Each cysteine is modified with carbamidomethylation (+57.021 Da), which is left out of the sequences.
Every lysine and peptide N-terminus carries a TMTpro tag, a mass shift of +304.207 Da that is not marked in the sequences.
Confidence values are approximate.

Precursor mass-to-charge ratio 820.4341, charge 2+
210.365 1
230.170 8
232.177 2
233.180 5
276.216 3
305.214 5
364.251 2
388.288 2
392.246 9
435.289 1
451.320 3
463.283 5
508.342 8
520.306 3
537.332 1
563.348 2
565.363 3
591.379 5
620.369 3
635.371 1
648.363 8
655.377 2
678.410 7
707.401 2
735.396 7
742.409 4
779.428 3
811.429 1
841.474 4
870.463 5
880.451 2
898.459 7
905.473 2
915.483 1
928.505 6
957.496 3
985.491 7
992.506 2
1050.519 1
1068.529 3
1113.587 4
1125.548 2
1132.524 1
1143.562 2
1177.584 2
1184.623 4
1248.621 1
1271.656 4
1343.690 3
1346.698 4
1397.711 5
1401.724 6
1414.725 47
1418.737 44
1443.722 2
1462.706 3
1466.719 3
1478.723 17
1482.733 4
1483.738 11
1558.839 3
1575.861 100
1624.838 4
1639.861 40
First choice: SAGQSYSM[Oxidation]GK (almost certain)
PTMs: oxidation on M8; Chemical formula: C57[13C]14H116N14[15N]4O23S; Bond coverage: 9 of 9; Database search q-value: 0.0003; Protein's organism: Python bivittatus; Order taken from the database: none
Assigned peaks:
305.214: cleaved tag
364.251: a1
392.246: b1
435.289: a2
451.320: y1
463.283: b2
508.342: y2
520.306: b3
591.379: y3-CH4SO
620.369: a4
648.363: b4
655.377: y3
678.410: y4-CH4SO
707.401: a5
735.396: b5
742.409: y4
811.429: parent-H2O++
841.474: y5-CH4SO
870.463: a6
880.451: b6-H2O
898.459: b6
905.473: y5
928.505: y6-CH4SO
957.496: a7
985.491: b7
992.506: y6
1068.529: b8-CH4SO
1113.587: y8-CH4SO
1125.548: b9-CH4SO
1132.524: b8
1177.584: y8
1184.623: y9-CH4SO
1248.621: y9
1639.861: parent

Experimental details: Sample organism: Python bivittatus. The sample: material: heart ventricle tissue; mixed: pooled feeding timepoints (TMT multiplex). Proteins were proteolysed with trypsin. MS instrument: Q Exactive HF-X. Fragment m/z values are singly charged equivalents where a charge could be assigned, and as recorded otherwise.